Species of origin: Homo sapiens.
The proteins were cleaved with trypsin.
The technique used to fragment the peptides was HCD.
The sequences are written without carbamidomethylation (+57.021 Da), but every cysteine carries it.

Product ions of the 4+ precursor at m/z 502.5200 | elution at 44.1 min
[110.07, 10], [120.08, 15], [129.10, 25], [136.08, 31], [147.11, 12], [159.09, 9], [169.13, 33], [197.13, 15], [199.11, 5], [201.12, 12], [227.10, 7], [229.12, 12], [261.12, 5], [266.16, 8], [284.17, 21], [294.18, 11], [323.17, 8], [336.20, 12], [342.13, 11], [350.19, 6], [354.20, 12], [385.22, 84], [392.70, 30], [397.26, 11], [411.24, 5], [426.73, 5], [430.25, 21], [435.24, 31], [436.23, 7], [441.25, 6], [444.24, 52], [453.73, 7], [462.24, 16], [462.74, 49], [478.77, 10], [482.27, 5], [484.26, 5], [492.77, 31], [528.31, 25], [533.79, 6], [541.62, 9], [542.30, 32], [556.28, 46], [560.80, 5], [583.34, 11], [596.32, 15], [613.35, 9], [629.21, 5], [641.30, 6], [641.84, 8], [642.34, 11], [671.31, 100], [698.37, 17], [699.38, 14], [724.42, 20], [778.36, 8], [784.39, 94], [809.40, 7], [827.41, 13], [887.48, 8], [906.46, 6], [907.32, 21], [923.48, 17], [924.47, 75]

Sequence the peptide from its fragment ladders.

At charge 4+, a precursor m/z of 502.5200 gives a neutral mass of 2006.051 Da.

y-ion ladder, read starting at the C-terminus, from H2O plus a proton (19.018):
y1 147.11: +128.09 = K
y2 284.17: +137.06 = H
y3 397.26: +113.09 = L/I
y4 583.34: +186.08 = W
y5 698.37: +115.03 = a gap consistent with D
y6 827.41: +129.04 = E
y7 924.47: +97.06 = P
The last y ion falls 1082.59 short of MH+, which corresponds to a gap of unknown composition

The b series is read from the N-terminus and starts from a proton (1.007):
b 385.22: +384.21 = a gap of unknown composition
b 482.27: +97.05 = P
b 596.32: +114.05 = N
b 724.42: +128.10 = K
b 887.48: +163.06 = Y

Joining the ladders at b 887.48 and y 924.47: 196.12 = perhaps P + V (order unknown)

That gives (384.21 Da)PNKY(196.12 Da)PE(115.03 Da)WLHK; these steps do not settle the rest. Mass does not tell L from I, so L stands for either.

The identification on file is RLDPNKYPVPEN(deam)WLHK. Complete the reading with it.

RLD weighs 384.212, for the gap of 384.21.
PV weighs 196.121, for the gap of 196.12.
N(deam) weighs 115.027, for the gap of 115.03.
Peptide mass: 2006.037 Da (calculated).

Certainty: very strong
Peak labels: imm H 110.07; y1-H2O 129.10; imm Y 136.08; y1 147.11; imm W 159.09; internal PV-CO 169.13; internal PV 197.13; internal PE-CO 199.11; internal LD-CO 201.12; internal PE 227.10; internal LD 229.12; internal YP 261.12; y2-H2O 266.16; y2 284.17; internal PVP 294.18; internal PEN(deam) 342.13; b6-NH3++ 354.20; b3 385.22; y3 397.26; b7-H2O++ 435.24; b7++ 444.24; y7-H2O++ 453.73; y7++ 462.74; b4 482.27; b8-NH3++ 484.26; b8++ 492.77; b9-NH3++ 533.79; y13+++ 541.62; b9++ 542.30; y9++ 560.80; y4 583.34; b5 596.32; internal PEN(deam)WL 641.30; y5 698.37; internal PNKYPV 699.38; b6 724.42; internal PEN(deam)WLH 778.36; y6-H2O 809.40; y6 827.41; b7 887.48; y7-H2O 906.46; y7 924.47